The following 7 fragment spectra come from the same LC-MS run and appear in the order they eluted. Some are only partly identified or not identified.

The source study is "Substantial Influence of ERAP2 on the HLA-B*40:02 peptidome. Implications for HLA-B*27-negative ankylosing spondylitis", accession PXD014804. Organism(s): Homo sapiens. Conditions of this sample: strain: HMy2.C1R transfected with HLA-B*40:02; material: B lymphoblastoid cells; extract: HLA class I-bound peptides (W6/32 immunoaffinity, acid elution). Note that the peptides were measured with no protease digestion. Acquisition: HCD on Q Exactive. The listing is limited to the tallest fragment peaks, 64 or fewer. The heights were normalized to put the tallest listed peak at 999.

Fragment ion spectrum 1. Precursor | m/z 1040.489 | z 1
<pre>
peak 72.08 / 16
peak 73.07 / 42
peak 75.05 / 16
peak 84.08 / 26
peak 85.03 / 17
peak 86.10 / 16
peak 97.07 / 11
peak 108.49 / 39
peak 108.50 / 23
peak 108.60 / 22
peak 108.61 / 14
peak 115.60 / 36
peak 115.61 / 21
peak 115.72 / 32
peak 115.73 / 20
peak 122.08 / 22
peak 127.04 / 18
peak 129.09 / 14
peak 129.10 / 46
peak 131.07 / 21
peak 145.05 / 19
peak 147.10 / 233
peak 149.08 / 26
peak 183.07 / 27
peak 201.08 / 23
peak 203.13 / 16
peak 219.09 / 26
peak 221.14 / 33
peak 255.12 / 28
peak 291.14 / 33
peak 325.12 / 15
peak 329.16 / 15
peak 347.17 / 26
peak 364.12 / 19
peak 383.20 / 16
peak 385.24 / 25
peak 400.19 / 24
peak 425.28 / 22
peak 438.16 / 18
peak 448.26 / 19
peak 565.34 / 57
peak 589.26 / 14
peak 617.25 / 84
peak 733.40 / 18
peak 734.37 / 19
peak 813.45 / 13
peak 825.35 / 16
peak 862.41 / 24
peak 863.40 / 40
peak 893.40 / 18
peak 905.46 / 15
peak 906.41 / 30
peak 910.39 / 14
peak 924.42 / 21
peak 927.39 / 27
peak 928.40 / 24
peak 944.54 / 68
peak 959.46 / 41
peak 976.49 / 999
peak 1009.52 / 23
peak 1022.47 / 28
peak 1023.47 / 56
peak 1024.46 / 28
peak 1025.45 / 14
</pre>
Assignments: 400.19 -> b3 +NER, 733.40 -> y6-CH4SO, 976.49 -> parent-CH4SO, 1022.47 -> parent-H2O, 1023.47 -> parent-NH3, 86.10 -> imm L/I
Rank 1: NERFTNM[Oxidation]L
Reliability: 60%

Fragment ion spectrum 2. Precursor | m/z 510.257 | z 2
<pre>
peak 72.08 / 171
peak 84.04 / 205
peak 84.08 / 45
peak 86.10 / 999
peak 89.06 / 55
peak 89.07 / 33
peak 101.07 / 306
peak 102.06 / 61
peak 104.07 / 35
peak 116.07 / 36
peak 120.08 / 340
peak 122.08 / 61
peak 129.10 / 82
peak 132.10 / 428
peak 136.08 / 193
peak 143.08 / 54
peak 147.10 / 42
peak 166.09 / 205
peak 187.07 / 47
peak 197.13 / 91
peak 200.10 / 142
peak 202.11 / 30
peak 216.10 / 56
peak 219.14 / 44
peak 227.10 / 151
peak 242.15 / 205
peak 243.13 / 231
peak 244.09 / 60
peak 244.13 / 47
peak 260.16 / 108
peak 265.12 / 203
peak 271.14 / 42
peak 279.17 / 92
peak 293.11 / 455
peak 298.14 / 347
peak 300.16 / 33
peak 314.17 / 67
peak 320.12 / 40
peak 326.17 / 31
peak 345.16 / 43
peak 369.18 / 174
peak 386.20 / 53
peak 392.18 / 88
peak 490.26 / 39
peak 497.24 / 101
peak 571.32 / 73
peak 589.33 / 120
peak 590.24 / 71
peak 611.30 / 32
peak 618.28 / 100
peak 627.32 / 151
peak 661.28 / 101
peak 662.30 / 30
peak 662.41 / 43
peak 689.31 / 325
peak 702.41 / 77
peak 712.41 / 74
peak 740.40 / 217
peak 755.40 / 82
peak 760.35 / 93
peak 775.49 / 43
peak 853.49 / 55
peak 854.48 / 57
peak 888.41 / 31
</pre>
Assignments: 132.10 -> y1 +L, 260.16 -> y2 +Q, 293.11 -> b2 +YE, 392.18 -> b3 +V, 618.28 -> b5 +PE, 689.31 -> b6 +A, 760.35 -> b7 +A, 888.41 -> b8 +Q, 242.15 -> y2-H2O, 243.13 -> y2-NH3, 314.17 -> y3-NH3, 611.30 -> y6-NH3, 265.12 -> a2, 143.08 -> int. AA, 197.13 -> int. VP, 200.10 -> int. AQ, 227.10 -> int. PE, 271.14 -> int. AAQ, 298.14 -> int. PEA, 326.17 -> int. EVP, 369.18 -> int. PEAA, 497.24 -> int. PEAAQ, 72.08 -> imm V, 84.04 -> imm E-H2O, 86.10 -> imm L/I, 101.07 -> imm Q, 102.06 -> imm E, 136.08 -> imm Y
Rank 1: YEVPEAAQL
Reliability: 99%
Elemental formula: C46H70N10O16
Cleavages seen: 6 of 8
Residues whose order the peaks leave open: Y1-E2, P4-E5

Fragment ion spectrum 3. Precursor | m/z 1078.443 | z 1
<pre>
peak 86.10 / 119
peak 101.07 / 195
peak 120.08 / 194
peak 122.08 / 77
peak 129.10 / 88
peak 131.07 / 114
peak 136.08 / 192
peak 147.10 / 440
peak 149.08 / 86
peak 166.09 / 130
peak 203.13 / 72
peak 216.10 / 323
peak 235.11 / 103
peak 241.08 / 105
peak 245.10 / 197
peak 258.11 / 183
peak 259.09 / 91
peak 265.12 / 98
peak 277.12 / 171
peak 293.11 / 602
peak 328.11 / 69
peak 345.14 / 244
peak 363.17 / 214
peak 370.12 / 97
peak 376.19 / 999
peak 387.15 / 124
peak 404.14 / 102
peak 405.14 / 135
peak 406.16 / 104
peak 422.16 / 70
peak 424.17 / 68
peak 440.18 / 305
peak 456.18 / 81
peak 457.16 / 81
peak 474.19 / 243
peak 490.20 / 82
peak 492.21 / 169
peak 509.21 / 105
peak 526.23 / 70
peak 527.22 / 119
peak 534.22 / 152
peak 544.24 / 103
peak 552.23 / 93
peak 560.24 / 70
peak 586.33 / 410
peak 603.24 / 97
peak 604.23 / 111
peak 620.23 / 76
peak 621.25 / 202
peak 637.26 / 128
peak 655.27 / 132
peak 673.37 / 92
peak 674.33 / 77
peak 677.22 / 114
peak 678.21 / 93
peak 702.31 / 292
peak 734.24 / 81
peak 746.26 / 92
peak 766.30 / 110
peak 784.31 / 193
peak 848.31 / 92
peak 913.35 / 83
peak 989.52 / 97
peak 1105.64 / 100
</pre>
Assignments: 166.09 -> y1 +F, 424.17 -> y3 +EE, 552.23 -> y4 +Q, 293.11 -> b2 +YE, 440.18 -> b3 +F, 527.22 -> b4 +S, 655.27 -> b5 +Q, 784.31 -> b6 +E, 913.35 -> b7 +E, 277.12 -> y2-H2O, 406.16 -> y3-H2O, 534.22 -> y4-H2O, 621.25 -> y5-H2O, 509.21 -> b4-H2O, 637.26 -> b5-H2O, 766.30 -> b6-H2O, 265.12 -> a2, 345.14 -> int. SQE, 363.17 -> int. FSQ, 387.15 -> int. QEE, 492.21 -> int. EFSQ, 101.07 -> imm Q, 120.08 -> imm F, 136.08 -> imm Y
Rank 1: YEFSQEEF
Reliability: 90%
Elemental formula: C50H63N9O18
Cleavages seen: 6 of 7
Residues whose order the peaks leave open: Y1-E2

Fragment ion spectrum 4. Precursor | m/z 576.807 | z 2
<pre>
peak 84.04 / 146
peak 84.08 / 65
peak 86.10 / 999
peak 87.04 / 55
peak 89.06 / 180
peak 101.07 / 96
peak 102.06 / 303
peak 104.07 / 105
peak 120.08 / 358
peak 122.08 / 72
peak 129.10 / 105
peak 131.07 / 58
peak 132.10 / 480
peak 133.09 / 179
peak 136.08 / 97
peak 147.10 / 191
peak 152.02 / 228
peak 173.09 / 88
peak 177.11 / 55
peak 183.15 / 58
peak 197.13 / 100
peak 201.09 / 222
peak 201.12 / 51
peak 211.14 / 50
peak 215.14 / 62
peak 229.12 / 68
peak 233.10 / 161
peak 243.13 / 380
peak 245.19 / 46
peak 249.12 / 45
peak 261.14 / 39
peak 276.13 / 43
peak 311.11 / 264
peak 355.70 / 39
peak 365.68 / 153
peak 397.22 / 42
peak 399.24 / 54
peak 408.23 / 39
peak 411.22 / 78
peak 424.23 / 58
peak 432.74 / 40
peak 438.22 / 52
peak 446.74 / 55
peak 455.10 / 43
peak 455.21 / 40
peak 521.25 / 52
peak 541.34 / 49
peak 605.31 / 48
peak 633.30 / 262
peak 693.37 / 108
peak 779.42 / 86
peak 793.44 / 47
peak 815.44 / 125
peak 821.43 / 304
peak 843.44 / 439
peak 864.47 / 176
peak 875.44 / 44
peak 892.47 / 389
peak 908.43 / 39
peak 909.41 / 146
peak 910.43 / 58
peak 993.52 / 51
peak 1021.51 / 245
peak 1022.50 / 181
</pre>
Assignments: 132.10 -> y1 +L, 261.14 -> y2 +E, 243.13 -> b2 +IE, 399.24 -> b3 +R, 693.37 -> b5 +FF, 821.43 -> b6 +Q, 411.22 -> b6²⁺, 892.47 -> b7 +A, 446.74 -> b7²⁺, 1021.51 -> b8 +E, 1022.50 -> y8-NH3, 875.44 -> b7-NH3, 438.22 -> b7-NH3²⁺, 215.14 -> a2, 793.44 -> a6, 864.47 -> a7, 993.52 -> a8, 173.09 -> int. AE-CO, 201.09 -> int. AE, 276.13 -> int. FQ, 84.04 -> imm E-H2O, 86.10 -> imm L/I, 101.07 -> imm Q, 102.06 -> imm E, 120.08 -> imm F
Rank 1: IERFFQAEL
Reliability: 99%
Elemental formula: C54H81N13O15
Cleavages seen: 6 of 8
Residues whose order the peaks leave open: I1-E2

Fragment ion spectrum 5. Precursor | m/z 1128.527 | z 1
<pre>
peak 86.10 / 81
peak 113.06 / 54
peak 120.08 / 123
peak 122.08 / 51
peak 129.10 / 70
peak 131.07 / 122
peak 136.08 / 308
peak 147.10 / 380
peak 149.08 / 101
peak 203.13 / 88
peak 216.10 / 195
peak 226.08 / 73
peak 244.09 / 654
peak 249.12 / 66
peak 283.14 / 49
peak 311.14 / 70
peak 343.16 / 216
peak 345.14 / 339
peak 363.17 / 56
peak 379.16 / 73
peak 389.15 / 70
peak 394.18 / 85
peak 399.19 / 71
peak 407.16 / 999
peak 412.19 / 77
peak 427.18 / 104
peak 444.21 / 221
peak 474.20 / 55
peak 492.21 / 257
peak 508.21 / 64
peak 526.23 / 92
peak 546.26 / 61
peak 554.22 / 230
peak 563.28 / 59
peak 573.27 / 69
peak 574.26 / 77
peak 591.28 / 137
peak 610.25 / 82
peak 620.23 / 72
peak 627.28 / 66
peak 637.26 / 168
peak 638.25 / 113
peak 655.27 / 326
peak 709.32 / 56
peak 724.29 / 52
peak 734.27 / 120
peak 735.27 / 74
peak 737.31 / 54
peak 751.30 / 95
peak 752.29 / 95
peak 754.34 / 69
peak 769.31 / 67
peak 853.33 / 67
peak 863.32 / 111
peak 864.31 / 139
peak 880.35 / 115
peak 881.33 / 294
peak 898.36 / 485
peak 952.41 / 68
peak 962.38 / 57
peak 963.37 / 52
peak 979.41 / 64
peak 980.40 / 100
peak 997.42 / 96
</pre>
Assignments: 244.09 -> b2 +NE, 407.16 -> b3 +Y, 554.22 -> b4 +F, 655.27 -> b5 +T, 769.31 -> b6 +N, 898.36 -> b7 +E, 997.42 -> b8 +V, 637.26 -> b5-H2O, 638.25 -> b5-NH3, 751.30 -> b6-H2O, 752.29 -> b6-NH3, 880.35 -> b7-H2O, 881.33 -> b7-NH3, 979.41 -> b8-H2O, 980.40 -> b8-NH3, 216.10 -> a2, 379.16 -> a3, 526.23 -> a4, 627.28 -> a5, 249.12 -> int. FT, 283.14 -> int. YF-CO, 311.14 -> int. YF, 343.16 -> int. NEV, 345.14 -> int. TNE, 363.17 -> int. FTN, 394.18 -> int. YFT-H2O, 412.19 -> int. YFT, 444.21 -> int. TNEV, 492.21 -> int. FTNE, 86.10 -> imm L/I, 120.08 -> imm F, 136.08 -> imm Y
Rank 1: NEYFTNEVL
Reliability: 99%
Elemental formula: C51H73N11O18
Cleavages seen: 7 of 8
Residues whose order the peaks leave open: N1-E2

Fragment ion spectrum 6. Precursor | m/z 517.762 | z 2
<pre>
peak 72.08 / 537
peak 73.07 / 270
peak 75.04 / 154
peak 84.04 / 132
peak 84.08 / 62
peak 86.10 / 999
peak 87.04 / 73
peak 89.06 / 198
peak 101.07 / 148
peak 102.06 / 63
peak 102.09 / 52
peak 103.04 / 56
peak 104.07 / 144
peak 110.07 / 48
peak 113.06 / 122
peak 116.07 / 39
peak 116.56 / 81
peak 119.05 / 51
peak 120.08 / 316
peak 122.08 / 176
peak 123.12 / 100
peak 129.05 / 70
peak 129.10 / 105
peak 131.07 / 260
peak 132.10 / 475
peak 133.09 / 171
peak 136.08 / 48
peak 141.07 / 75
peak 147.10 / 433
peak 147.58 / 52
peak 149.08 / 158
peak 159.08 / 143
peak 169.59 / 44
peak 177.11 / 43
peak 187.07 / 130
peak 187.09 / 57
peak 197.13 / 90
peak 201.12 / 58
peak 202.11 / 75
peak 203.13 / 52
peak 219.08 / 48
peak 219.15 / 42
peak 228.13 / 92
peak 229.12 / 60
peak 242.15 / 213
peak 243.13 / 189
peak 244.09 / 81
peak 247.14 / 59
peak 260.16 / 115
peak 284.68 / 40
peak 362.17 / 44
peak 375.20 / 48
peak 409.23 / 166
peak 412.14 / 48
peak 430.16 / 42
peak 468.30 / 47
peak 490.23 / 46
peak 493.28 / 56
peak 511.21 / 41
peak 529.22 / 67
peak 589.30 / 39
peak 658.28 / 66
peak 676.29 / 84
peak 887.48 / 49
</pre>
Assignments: 132.10 -> y1 +I, 260.16 -> y2 +Q, 187.07 -> b2 +GE, 244.09 -> b3 +G, 430.16 -> b5 +AD, 529.22 -> b6 +V, 676.29 -> b7 +F, 242.15 -> y2-H2O, 243.13 -> y2-NH3, 412.14 -> b5-H2O, 511.21 -> b6-H2O, 658.28 -> b7-H2O, 159.08 -> a2, 219.15 -> int. VF-CO, 228.13 -> int. VQ, 247.14 -> int. VF, 362.17 -> int. DVF, 375.20 -> int. FVQ, 72.08 -> imm V, 84.04 -> imm E-H2O, 86.10 -> imm L/I, 101.07 -> imm Q, 102.06 -> imm E, 120.08 -> imm F
Rank 1: GEGADVFVQI
Reliability: 99%
Elemental formula: C46H71N11O16
Cleavages seen: 7 of 9
Residues whose order the peaks leave open: G1-E2, A4-D5

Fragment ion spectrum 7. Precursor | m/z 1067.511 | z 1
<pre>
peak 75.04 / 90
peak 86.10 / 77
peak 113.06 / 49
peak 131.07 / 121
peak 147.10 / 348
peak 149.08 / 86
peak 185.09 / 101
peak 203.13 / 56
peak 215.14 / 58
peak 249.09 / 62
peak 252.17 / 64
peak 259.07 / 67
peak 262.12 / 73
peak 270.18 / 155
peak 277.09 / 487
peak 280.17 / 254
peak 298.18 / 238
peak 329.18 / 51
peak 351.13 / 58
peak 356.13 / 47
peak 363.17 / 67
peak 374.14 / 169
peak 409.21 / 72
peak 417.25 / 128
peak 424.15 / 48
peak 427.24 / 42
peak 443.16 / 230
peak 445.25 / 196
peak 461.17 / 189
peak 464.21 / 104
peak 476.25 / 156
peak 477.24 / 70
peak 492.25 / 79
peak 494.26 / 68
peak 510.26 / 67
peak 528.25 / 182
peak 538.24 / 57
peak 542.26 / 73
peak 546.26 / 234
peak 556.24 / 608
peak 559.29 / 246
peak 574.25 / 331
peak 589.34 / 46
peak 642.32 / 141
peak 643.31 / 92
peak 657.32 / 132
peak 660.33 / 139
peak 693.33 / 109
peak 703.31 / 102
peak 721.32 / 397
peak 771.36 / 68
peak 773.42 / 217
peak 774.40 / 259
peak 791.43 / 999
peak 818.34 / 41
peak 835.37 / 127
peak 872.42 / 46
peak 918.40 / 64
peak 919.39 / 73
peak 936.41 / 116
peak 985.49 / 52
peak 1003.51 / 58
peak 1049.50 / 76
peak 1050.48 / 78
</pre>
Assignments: 494.26 -> y4, 791.43 -> y7 +PSI, 277.09 -> b2 +M[Oxidation]E, 374.14 -> b3 +P, 461.17 -> b4 +S, 574.25 -> b5 +I, 721.32 -> b6 +F, 835.37 -> b7 +N, 936.41 -> b8 +T, 215.14 -> y2-H2O, 329.18 -> y3-H2O, 476.25 -> y4-H2O, 477.24 -> y4-NH3, 589.34 -> y5-H2O, 773.42 -> y7-H2O, 774.40 -> y7-NH3, 443.16 -> b4-H2O, 510.26 -> b5-CH4SO, 556.24 -> b5-H2O, 657.32 -> b6-CH4SO, 703.31 -> b6-H2O, 771.36 -> b7-CH4SO, 818.34 -> b7-NH3, 918.40 -> b8-H2O, 919.39 -> b8-NH3, 249.09 -> a2, 546.26 -> a5, 693.33 -> a6, 1003.51 -> parent-CH4SO, 1049.50 -> parent-H2O, 1050.48 -> parent-NH3, 185.09 -> int. PS, 262.12 -> int. FN, 280.17 -> int. PSI-H2O, 298.18 -> int. PSI, 363.17 -> int. FNT, 445.25 -> int. PSIF, 559.29 -> int. PSIFN, 660.33 -> int. PSIFNT, 86.10 -> imm L/I
Rank 1: M[Oxidation]EPSIFNTL
Reliability: 99%
Elemental formula: C47H74N10O16S
Cleavages seen: 7 of 8
Residues whose order the peaks leave open: M1-E2